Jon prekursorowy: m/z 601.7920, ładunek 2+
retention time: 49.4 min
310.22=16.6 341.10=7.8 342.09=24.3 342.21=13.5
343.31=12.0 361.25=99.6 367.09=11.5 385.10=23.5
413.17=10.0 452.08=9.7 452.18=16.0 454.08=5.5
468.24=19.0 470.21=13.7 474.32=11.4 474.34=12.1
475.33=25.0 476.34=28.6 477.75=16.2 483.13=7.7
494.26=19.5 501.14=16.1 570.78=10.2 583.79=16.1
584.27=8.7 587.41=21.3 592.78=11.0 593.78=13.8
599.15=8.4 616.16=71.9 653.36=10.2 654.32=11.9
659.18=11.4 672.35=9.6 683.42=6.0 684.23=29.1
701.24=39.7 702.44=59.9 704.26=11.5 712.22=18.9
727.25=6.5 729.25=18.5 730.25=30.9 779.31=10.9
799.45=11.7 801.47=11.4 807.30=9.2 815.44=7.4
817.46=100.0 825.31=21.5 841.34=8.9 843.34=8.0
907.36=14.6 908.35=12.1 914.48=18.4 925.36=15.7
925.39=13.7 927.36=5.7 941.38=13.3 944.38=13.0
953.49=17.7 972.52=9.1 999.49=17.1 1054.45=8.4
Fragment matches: 361.25: y3 | 474.32: y4 | 587.41: y5 | 702.44: y6 | 817.46: y7 | 914.48: y8 | 501.14: b5 | 616.16: b6 | 729.25: b7 | 799.45: y7-H2O | 953.49: y9-H2O | 477.75: y9-NH3(2+) | 483.13: b5-H2O | 712.22: b7-NH3 | 825.31: b8-NH3 | 925.36: b9-H2O | 592.78: prec-H2O(2+)
Call: C[Carbamidomethyl]AGN[Ammonia-loss]DDIITIK
Certainty: more likely than not

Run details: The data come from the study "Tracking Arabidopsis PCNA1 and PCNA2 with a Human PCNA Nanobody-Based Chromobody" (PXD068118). The sample was sourced from Arabidopsis thaliana. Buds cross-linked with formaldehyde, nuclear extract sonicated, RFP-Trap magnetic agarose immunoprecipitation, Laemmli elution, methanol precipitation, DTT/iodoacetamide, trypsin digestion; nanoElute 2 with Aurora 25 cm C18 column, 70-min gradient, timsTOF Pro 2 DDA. Sample details: material: flower buds; genotype: pPCNA1-PCNA1-TagRFP expressing; treatment: pull-down with RFP-Trap; extract: formaldehyde cross-linked RFP-Trap immunoprecipitate. The digestion used trypsin. Instrument: timsTOF Pro 2.